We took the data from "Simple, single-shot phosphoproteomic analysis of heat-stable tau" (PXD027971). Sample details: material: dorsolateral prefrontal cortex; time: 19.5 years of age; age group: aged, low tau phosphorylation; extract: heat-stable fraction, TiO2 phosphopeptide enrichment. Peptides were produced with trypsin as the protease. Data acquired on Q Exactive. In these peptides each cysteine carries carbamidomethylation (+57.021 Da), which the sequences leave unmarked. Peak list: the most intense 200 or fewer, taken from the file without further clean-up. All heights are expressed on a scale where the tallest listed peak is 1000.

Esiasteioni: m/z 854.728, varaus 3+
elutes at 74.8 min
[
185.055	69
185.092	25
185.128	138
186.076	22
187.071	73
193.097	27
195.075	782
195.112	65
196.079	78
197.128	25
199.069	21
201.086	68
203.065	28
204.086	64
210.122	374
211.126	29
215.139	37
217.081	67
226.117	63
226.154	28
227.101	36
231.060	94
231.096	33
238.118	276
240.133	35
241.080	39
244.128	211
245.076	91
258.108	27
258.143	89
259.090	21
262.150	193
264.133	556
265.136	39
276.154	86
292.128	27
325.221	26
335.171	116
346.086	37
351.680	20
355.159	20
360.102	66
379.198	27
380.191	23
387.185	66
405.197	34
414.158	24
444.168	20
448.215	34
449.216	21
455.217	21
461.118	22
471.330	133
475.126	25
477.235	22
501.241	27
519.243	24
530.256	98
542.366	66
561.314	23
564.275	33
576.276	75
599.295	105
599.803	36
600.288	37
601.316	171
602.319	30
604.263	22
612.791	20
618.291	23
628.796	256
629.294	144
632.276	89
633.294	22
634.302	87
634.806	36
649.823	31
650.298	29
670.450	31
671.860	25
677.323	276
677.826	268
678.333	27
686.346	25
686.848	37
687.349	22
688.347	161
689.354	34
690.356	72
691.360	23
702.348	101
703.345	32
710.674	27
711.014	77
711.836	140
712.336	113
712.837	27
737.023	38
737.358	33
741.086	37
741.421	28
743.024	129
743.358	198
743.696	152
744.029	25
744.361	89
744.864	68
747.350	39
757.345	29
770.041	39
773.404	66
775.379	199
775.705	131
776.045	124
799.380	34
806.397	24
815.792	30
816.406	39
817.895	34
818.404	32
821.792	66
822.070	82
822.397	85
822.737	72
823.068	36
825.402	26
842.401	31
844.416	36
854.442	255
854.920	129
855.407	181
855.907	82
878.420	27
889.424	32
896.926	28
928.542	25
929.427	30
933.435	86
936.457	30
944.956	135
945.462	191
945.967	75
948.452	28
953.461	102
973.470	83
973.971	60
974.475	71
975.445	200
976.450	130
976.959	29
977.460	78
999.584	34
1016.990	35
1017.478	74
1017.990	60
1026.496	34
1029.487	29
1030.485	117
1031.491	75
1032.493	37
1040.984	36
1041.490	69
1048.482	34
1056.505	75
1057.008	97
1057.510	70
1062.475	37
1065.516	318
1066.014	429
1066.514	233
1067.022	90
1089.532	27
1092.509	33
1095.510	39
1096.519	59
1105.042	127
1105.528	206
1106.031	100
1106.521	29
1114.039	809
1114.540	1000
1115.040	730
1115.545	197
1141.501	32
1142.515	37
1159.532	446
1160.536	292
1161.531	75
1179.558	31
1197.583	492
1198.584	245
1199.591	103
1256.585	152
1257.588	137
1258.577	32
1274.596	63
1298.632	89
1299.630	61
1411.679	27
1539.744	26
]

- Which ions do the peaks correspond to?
  y21(2+) 13C: 1114.540
y21(2+): 1114.039
y21(2+) 13C2: 1115.040
y10: 1197.583
b23-98(2+): 1159.532
y20(2+) 13C: 1066.014
y20(2+): 1065.516
b3-98: 238.118
y10 13C: 1198.584
y20(2+) 13C2: 1066.514
y21-17(2+): 1105.528
y22(3+): 775.379
y21(3+) 13C: 743.358
y21(2+) 13C3: 1115.545
y17(2+) 13C: 945.462
y5: 601.316
y6: 688.347
y21(3+) 13C2: 743.696
y17(2+): 944.956
y21(3+): 743.024
y21-18(2+): 1105.042
b4-98: 335.171
y10(2+): 599.295
y10 13C2: 1199.591
y8: 953.461
y21-17(2+) 13C: 1106.031
y20-18(2+) 13C: 1057.008
y20(2+) 13C3: 1067.022
y2-18: 258.143
y11: 1298.632
b14-98(2+): 634.302
y2: 276.154
p-98(3+) 13C: 822.397
y18(2+): 973.470
p-98(3+): 822.070
y17(2+) 13C2: 945.967
y20-18(2+): 1056.505
b7-98: 576.276
p-98(3+) 13C2: 822.737
y18(2+) 13C2: 974.475
y20-18(2+) 13C2: 1057.510
y3-18: 387.185
int PP: 195.112
y11 13C: 1299.630
y18(2+) 13C: 973.971
int EE-18: 241.080
y7: 816.406
b14-98(2+) 13C: 634.806
p-98(3+) 13C3: 823.068
y19(2+): 1016.990
y3: 405.197
y6 13C: 689.354
y7-17: 799.380
int EE-28: 231.096
y11(2+): 649.823
y5 13C: 602.319
b12-98: 1029.487
int PPPS: 379.198
int PV: 197.128
int PS: 185.092
y21(3+) 13C3: 744.029
y8(2+): 477.235
int EE: 259.090

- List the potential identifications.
  AS[Phospho]PPPSGPPSATHTPFHQSPVEEK, confident, 99%